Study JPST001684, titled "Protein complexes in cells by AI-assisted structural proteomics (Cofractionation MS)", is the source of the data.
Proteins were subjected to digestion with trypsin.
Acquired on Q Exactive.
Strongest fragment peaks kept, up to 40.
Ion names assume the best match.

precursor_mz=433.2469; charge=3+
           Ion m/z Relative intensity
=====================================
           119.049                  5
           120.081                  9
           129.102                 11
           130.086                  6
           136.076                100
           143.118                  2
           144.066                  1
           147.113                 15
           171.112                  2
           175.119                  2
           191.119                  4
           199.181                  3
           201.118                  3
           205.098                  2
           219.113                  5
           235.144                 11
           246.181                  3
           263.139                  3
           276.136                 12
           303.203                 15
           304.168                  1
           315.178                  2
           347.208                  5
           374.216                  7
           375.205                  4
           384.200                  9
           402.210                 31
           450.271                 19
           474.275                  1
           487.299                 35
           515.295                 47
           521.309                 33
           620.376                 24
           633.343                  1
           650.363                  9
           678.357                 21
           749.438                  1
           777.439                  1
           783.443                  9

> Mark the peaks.
120.081 [imm F], 129.102 [y1-H2O], 130.086 [y1-NH3], 136.076 [imm Y], 143.118 [int VA-CO], 147.113 [y1], 171.112 [int VA], 191.119 [int AF-CO], 205.098 [int FG], 219.113 [int AF], 235.144 [int YV-CO], 246.181 [y2], 263.139 [int YV], 276.136 [int AFG], 303.203 [y3], 304.168 [int FGV], 315.178 [b3], 374.216 [a4], 375.205 [int VAFG], 384.200 [b4-H2O], 402.210 [b4], 450.271 [y4], 487.299 [a5], 515.295 [b5], 521.309 [y5], 620.376 [y6], 650.363 [a6], 678.357 [b6], 783.443 [y7]

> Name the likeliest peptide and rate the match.
RSASIYVAFGVK (confident)